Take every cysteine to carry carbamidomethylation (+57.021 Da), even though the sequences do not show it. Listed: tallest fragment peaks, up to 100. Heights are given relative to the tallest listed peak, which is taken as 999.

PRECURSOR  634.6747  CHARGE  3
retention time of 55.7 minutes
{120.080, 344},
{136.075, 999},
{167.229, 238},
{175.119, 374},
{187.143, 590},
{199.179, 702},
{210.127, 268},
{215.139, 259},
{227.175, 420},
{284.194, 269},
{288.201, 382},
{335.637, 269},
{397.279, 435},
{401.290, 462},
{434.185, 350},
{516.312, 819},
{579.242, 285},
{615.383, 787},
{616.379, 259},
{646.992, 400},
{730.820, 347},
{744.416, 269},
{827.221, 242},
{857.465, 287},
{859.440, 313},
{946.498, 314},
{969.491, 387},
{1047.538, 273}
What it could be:
#1 ILGLISEETSDEVDIIR: confident
Chemical formula: C82H140N20O31
Monoisotopic mass: 1900.9993 Da
Precursor error: +1.5 ppm
Matched intensity: 51%
Backbone bonds with an ion: 12 of 16
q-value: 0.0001
From protein: Guanyl-specific ribonuclease pgl-1 (pgl-1, Q9TZQ3)
Taxon: Caenorhabditis elegans
Precursor neutral mass: 1901.002 Da
Order not shown by the fragments: I5-E8
What each peak is:
516.312: y(4)
615.383: y(5)
199.179: a(2)
401.290: y(3)
397.279: b(4)
227.175: b(2)
288.201: y(2)
175.119: y(1)
946.498: y(8)
859.440: y(7)
1047.538: y(9)
284.194: b(3)
744.416: y(6)

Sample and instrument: Sample origin: Caenorhabditis elegans. Conditions of this sample: material: embryos; treatment: heat stress (26 °C); extract: GFP-Trap immunoprecipitation. Protein cleavage by trypsin. Spectra were acquired by HCD fragmentation; the instrument was Orbitrap Exploris 480.